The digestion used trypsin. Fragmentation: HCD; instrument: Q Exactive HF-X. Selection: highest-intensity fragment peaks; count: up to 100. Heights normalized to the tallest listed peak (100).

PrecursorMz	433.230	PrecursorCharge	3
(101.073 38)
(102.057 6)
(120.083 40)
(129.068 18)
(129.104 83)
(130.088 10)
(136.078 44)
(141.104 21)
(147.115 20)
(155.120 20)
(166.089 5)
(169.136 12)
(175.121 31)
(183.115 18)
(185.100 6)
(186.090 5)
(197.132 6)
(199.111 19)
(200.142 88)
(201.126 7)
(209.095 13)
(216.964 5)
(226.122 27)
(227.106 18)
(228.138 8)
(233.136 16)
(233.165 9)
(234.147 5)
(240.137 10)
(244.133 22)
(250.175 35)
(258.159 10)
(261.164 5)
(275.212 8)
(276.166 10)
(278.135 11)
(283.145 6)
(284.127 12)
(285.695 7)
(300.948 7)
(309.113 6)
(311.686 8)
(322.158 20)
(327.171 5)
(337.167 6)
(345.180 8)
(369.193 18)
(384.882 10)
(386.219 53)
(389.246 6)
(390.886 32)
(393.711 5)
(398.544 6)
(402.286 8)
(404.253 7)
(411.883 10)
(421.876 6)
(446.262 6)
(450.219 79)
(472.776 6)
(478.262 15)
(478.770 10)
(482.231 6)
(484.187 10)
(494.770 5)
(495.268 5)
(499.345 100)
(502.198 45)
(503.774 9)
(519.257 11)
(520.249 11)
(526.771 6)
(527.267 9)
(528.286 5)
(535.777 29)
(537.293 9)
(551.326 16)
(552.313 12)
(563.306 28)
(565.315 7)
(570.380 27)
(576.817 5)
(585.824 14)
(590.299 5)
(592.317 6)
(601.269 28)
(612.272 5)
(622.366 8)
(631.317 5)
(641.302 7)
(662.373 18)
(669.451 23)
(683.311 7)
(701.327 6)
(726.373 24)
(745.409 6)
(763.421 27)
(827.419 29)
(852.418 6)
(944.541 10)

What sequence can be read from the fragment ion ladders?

The precursor has m/z 433.230 and charge 3+, which gives a neutral mass of 1296.668 Da.

y-ion ladder, read starting at the C-terminus, from H2O plus a proton (19.018):
y1 175.121: +156.103 = R
y2 322.158: +147.037 = M(+15.99)
y3 450.219: +128.061 = Q
y4 563.306: +113.087 = L/I
y5 726.373: +163.067 = Y
y6 827.419: +101.046 = T
Step from the last y ion to MH+: 470.26 = a gap (residues unknown)

So far the sequence reads <470.26>TYLQM(ox)R, with masses in place of the unread parts. Mass does not tell L from I, so L stands for either.

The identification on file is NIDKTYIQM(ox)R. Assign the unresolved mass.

NIDK accounts for the 470.26 gap (calc. 470.249).
Total: 1296.650 Da calculated, 1296.668 Da from the precursor.

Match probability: 99%
Ions assigned:
101.073 → immonium Q
136.078 → immonium Y
175.121 → y1+
200.142 → a2+
228.138 → b2+
258.159 → y2-CH4SO+
322.158 → y2+
327.171 → int DKT-H2O
345.180 → int DKT
386.219 → y3-CH4SO+
446.262 → y7-CH4SO++
450.219 → y3+
478.262 → y7++
503.774 → y8-CH4SO++
526.771 → y8-H2O++
527.267 → y8-NH3++
535.777 → y8++
563.306 → y4+
592.317 → y9++
662.373 → y5-CH4SO+
726.373 → y5+
763.421 → y6-CH4SO+
827.419 → y6+
Another precursor seems to contribute: M(ox)LGQDDAFEKK, 3+, precursor 433.21. Ions: y1+ 147.115, y2+ 275.212, y3+ 404.253, y4+ 551.326, y5+ 622.366, y7+ 852.418